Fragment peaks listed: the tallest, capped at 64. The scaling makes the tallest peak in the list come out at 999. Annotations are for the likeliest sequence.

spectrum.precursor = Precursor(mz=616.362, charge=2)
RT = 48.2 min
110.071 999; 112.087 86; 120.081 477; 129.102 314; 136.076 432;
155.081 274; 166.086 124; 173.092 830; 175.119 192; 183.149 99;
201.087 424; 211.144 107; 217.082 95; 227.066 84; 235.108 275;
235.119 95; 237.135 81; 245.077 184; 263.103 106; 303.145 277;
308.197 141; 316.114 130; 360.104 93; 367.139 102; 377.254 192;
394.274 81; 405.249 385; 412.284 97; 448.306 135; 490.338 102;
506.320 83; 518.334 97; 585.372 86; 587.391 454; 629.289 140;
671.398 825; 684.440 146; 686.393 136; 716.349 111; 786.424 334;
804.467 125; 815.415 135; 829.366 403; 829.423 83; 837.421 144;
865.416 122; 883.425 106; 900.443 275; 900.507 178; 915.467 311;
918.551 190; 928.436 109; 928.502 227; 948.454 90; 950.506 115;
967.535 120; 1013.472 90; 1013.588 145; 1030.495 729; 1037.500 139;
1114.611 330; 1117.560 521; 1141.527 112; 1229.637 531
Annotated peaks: y1 +R 175.12 | y5 585.37 | y6 +V 684.44 | y8 +PH 918.55 | b2 +EA 201.09 | y7-17 804.47 | a2 173.09 | H immonium 110.07 | R-17 immonium 112.09
Proposed peptides:
#1 EALPHVVPTLR | fairly confident
Bond coverage: 5 of 10; Source protein: Dynein axonemal assembly factor 5 (DNAAF5, Q86Y56); Location: 600-610; Observed mass: 1230.709 Da
Apparently also in the isolation window: AEDEDLRVHF (2+), giving y1 166.09 | y2 303.15 | b3 316.11 | y5 671.40 | y6 786.42 | b7 829.37 | y7 915.47 | b8 928.44 | y8 1030.50

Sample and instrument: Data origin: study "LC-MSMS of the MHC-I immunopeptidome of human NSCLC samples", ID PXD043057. The sample under study is from Homo sapiens. Conditions of this sample: material: lung tumor tissue; clinical group: non-small cell lung carcinoma; extract: MHC class I immunoprecipitation (W6/32), eluted peptides. Was there a digestion step? No, the peptides were measured without protease treatment. Data acquired on orbitrap.